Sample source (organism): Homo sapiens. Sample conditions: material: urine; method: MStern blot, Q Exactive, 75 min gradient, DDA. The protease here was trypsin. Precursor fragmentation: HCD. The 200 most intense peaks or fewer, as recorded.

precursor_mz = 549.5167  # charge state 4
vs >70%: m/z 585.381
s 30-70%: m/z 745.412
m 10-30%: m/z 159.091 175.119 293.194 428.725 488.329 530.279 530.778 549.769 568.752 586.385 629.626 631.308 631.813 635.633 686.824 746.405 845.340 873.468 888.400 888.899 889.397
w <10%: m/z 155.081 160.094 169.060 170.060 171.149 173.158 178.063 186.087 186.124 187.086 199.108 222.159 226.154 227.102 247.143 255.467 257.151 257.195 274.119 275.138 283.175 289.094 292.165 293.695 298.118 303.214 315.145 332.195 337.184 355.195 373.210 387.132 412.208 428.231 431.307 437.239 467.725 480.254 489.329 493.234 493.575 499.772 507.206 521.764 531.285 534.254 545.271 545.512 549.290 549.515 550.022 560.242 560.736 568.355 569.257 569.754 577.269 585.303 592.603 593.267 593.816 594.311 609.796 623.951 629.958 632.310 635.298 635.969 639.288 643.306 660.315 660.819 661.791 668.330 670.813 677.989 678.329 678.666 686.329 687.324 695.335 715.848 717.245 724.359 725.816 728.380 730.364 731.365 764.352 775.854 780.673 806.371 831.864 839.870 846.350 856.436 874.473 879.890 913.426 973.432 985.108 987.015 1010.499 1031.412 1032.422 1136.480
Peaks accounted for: y1 +R (175.12), y2 +K (303.21), y3 +K (431.31), y4 +G (488.33), y5 +P (585.38), y5++ (293.19), y6 +C(+57.02) (745.41), y6++ (373.21), y7 +Q (873.47), y7++ (437.24), y8++ +W (530.28), y10++ +SD (631.31), y11++ +Q (695.34), y13++ +EC(+57.02) (839.87), y14++ +P (888.40), y14+++ (592.60), y15+++ +K (635.30), y16+++ +K (677.99), b2 +YK (292.17), b7++ (467.73), b9++ +SD (568.75), b10++ +W (661.79), b11++ +Q (725.82), y5-NH3 (568.36), y6-NH3 (728.38), y7-NH3 (856.44), y7-NH3++ (428.73), y8-NH3++ (521.76), y11-H2O++ (686.33), y11-NH3++ (686.82), y14-NH3++ (879.89), b2-NH3 (275.14), precursor++++ (549.52), internal PG (155.08), internal GK (186.12), internal PE-CO (199.11), internal KP (226.15), internal PE (227.10), internal KK (257.20), internal PGK (283.18), internal C(+57.02)Q (289.09), internal WQ (315.15), internal KPE-H2O (337.18), internal KPE (355.20), internal PEC(+57.02) (387.13), internal PEC(+57.02)QSD (717.25), W immonium (159.09), W immonium iso1 (160.09), y5++ iso1 (293.70), y4 iso1 (489.33), y8++ iso1 (530.78), y8++ iso2 (531.29), b9++ iso1 (569.26), b9++ iso2 (569.75), y5 iso1 (586.39), y10++ iso1 (631.81), y10++ iso2 (632.31), y15+++ iso1 (635.63), y15+++ iso2 (635.97), y16+++ iso1 (678.33), y16+++ iso2 (678.67), y11-NH3++ iso1 (687.32), y7 iso1 (874.47), y14++ iso1 (888.90), y14++ iso2 (889.40)
Leading candidate: YKKPEC(+57.02)QSDWQC(+57.02)PGKKR 99%
Mods: carbamidomethylation on C6 and carbamidomethylation on C12
Chemical formula: C94H147N29O28S2
Share of listed intensity explained: 71%
Source protein: Antileukoproteinase (SLPI, P03973)
Residues: 46-62
Residues the ladder does not order: E5-C6, S8-D9